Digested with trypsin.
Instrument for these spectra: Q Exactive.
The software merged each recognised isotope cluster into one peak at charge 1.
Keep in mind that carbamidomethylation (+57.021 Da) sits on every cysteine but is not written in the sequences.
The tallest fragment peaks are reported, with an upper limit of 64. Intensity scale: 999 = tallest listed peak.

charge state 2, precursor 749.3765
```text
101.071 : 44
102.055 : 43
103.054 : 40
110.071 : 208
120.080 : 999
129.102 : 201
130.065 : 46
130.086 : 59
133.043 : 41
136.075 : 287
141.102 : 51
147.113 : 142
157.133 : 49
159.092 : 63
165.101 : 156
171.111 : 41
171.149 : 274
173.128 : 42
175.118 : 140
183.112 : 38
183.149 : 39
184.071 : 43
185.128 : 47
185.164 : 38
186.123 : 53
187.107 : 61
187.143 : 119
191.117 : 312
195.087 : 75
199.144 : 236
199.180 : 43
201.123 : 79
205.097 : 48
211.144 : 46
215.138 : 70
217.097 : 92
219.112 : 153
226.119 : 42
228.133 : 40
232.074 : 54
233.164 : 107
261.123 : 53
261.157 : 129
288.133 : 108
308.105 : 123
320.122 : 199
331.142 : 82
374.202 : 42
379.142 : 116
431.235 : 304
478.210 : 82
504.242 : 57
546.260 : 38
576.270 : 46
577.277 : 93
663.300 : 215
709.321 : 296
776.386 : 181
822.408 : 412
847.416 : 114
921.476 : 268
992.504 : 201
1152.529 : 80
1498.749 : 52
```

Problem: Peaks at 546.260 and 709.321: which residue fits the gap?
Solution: The peaks are 163.061 apart, matching tyrosine (Y) with residue mass 163.063.

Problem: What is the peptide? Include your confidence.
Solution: VVFCAVIYDGQAR (0.99)

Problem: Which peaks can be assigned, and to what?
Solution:
101.071,Imm-Q
120.080,Imm-F
133.043,Imm-C(cam)
136.075,Imm-Y
171.111,internal AV
171.149,a2
175.118,y1
199.144,b2
232.074,internal CA
308.105,internal FC
331.142,internal CAV
379.142,internal FCA
431.235,y4
478.210,internal VFCA
546.260,y5
577.277,b5
709.321,y6
822.408,y7
921.476,y8
992.504,y9

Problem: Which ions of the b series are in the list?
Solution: b2 and b5.